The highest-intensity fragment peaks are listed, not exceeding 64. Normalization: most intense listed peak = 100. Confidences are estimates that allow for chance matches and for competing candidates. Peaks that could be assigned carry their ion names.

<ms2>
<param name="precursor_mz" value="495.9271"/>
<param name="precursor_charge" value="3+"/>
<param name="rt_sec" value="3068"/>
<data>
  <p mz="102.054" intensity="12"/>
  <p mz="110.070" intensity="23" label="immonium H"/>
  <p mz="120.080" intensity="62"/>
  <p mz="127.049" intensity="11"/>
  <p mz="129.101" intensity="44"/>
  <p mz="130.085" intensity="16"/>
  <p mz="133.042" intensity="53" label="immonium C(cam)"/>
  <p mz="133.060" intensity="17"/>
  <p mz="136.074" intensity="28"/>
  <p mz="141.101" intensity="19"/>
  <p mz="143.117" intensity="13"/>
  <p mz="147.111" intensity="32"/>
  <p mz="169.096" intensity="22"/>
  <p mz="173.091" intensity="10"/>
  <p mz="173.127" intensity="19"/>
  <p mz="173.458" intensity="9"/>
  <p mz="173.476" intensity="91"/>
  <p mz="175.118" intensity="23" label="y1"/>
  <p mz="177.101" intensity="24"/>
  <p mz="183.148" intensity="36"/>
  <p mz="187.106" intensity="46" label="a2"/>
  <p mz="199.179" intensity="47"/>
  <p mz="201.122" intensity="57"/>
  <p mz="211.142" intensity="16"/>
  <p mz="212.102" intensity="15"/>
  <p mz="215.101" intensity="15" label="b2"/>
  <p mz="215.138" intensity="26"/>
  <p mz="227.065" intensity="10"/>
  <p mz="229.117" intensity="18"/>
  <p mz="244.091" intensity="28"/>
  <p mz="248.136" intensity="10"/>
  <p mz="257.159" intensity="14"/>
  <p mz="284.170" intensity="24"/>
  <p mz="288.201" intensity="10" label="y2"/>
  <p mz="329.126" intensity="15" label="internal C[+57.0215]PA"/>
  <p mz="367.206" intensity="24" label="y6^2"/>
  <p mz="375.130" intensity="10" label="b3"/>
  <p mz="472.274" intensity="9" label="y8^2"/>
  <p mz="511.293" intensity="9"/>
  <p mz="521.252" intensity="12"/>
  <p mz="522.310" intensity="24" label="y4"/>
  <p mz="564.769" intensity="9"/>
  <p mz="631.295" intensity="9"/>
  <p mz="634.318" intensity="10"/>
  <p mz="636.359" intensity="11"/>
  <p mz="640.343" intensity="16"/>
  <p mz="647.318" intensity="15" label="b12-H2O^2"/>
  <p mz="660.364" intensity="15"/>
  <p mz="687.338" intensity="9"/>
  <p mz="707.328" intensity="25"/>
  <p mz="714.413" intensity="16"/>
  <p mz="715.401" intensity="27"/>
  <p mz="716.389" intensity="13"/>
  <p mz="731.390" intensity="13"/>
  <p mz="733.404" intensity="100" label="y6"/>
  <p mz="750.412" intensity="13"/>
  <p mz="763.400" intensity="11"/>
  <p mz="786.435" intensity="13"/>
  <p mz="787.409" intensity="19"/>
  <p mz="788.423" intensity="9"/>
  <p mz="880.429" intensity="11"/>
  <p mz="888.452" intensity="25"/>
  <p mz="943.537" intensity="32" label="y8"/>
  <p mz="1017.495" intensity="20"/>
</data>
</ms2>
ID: DVC[+57.0215]PAPIPNPHLR
Conf.: 0.99
Mods: carbamidomethylation on C3; Molecular formula: C65H104N20O18S; Theoretical neutral mass: 1484.7558 Da; Precursor mass error: +2.5 ppm; Bonds covered: 7 of 12; Measured neutral mass: 1484.759 Da

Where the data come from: This one is from Labeo rohita. Protein cleavage by trypsin. Instrument: Orbitrap Fusion (fragmentation by HCD).